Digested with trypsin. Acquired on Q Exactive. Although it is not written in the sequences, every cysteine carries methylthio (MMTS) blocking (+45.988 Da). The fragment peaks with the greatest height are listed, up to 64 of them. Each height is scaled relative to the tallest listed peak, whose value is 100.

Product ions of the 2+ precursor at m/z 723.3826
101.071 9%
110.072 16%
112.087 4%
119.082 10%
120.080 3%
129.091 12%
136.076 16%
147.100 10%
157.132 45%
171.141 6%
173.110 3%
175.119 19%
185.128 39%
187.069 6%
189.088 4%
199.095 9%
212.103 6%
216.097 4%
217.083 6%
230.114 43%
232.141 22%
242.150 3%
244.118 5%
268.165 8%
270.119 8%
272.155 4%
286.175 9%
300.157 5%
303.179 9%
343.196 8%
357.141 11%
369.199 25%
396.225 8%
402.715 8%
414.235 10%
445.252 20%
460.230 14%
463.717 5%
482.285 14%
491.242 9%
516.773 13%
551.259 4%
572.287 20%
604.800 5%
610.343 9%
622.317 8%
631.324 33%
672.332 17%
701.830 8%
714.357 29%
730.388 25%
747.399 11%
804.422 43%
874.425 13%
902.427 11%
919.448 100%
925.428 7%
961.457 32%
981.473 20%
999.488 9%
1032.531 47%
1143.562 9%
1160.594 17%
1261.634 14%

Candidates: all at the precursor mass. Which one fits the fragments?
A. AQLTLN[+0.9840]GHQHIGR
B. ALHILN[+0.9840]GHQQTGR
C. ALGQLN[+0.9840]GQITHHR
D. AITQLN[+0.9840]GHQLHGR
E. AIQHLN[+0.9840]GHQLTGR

D, that is, AITQLN[+0.9840]GHQLHGR. The b and y ion matches total 12 for A, 5 for B, 5 for C, 18 for D and 5 for E.

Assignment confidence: 0.99
Fragment ions: 175.119: y1; 232.141: y2; 369.199: y3; 482.285: y4; 610.343: y5; 747.399: y6; 804.422: y7; 402.715: y7^2; 919.448: y8; 460.230: y8^2; 1032.531: y9; 516.773: y9^2; 1160.594: y10; 1261.634: y11; 631.324: y11^2; 185.128: b2; 286.175: b3; 414.235: b4; 902.427: y8-NH3; 1143.562: y10-NH3; 572.287: y10-NH3^2; 622.317: y11-H2O^2; 268.165: b3-H2O; 396.225: b4-H2O; 157.132: a2; 212.103: internal TQ-H2O; 230.114: internal TQ; 242.150: internal QL; 343.196: internal ITQ; 101.071: immonium Q; 110.072: immonium H; 112.087: immonium R-NH3